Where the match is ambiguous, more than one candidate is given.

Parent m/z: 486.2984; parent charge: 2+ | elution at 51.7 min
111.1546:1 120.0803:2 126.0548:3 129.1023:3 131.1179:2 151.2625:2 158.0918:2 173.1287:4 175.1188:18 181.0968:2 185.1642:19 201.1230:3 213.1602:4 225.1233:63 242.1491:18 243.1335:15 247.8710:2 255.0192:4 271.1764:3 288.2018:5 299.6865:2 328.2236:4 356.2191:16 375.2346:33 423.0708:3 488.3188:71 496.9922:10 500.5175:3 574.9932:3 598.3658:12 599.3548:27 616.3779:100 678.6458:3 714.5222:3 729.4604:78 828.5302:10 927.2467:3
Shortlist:
  (+42.01)-TVLQLSLR, 0.99
Molecular formula: C43H78N12O13 | Bond coverage: 7 of 7 | Species: Homo sapiens | Measured neutral mass: 970.582 Da
Ion assignments:
ion	m/z
y1-NH3	158.0918
internal-LS-CO	173.1287
y1	175.1188
internal-VL-CO	185.1642
internal-LS	201.1230
internal-VL	213.1602
b2-H2O	225.1233
internal-LQ	242.1491
b2	243.1335
y2-NH3	271.1764
y2	288.2018
y5-H2O^2	299.6865
a3	328.2236
b3	356.2191
y3	375.2346
y4	488.3188
y5-H2O	598.3658
y5-NH3	599.3548
y5	616.3779
y6	729.4604
y7	828.5302

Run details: The sample is from Homo sapiens. Proteins were cut into peptides with trypsin. Fragmentation was done with HCD.